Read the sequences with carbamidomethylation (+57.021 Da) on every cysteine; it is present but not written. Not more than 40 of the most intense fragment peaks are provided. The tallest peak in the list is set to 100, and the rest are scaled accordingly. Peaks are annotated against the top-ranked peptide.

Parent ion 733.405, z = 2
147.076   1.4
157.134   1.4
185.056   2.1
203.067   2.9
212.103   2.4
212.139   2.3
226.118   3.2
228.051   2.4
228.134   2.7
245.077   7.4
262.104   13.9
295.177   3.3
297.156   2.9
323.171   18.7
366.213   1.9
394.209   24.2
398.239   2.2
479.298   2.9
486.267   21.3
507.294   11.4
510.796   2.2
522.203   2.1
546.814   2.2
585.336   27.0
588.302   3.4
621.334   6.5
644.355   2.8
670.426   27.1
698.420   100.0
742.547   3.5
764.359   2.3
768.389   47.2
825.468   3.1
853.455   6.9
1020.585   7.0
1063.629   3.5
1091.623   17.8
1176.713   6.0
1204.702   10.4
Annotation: {"262.104": "y2 +NE", "768.389": "y7", "486.267": "b4", "585.336": "b5 +V", "698.420": "b6 +I", "398.239": "b7++ +P", "1020.585": "b9 +PQ", "510.796": "b9++", "1091.623": "b10 +A", "1204.702": "b11 +I", "245.077": "y2-NH3", "670.426": "a6", "1063.629": "a10", "1176.713": "a11", "226.118": "internal PQ", "228.134": "internal IN", "297.156": "internal PQA", "323.171": "internal PPQ", "394.209": "internal PPQA", "507.294": "internal PPQAI", "621.334": "internal PPQAIN"}
Candidate sequences:
  RITDVIPPQAINE - 99%
Mods: none | Theoretical neutral mass: 1464.7936 Da | Intensity explained: 88% | Bonds covered: 7 of 12 | From protein: Antithrombin-III (SERPINC1, P41361) | Position in protein: 230-242 | Species: Bos taurus

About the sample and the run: There was no protease digestion in this experiment. The peptides were measured on Q Exactive.